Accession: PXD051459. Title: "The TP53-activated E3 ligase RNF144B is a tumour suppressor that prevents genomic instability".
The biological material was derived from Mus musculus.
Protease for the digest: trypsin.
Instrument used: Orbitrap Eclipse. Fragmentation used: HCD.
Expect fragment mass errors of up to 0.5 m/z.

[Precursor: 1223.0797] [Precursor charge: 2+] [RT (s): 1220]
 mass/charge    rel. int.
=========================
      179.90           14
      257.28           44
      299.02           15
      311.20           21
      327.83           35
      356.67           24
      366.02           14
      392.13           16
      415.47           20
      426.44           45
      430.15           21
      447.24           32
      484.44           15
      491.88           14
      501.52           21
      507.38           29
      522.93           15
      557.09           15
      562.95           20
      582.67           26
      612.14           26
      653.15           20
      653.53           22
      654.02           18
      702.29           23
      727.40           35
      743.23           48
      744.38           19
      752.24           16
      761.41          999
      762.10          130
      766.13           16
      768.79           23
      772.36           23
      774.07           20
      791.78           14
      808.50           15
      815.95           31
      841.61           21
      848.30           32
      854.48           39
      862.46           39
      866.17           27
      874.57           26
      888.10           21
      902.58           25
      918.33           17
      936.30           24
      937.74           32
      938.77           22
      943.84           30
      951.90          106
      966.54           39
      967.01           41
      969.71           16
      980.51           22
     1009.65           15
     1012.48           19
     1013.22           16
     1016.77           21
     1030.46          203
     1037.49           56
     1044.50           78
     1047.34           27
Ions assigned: b3 at 257.28 | b4-NH3 at 311.20 | y5-NH3 at 430.15 | y5 at 447.24 | y9 at 761.41 | y18 2+ at 772.36 | y19 2+ at 815.95 | y21 2+ at 888.10 | y23 2+ at 951.90 | y24 2+ at 980.51 | y12 at 1030.46 | b14 at 1044.50
Possible sequences:
- AANAASGAGGSSAAAGSRPGDGGSLGSGAR 90%
Calculated monoisotopic mass: 2444.1389 Da; Intensity explained: 54%; Taxon: Mus musculus; Observed mass: 2444.145 Da; Order not fixed by the main ion series: A1-N3, A4-S6, A8-G9, G10-S11, A15-R18, P19-D21, G22-L25, G26-R30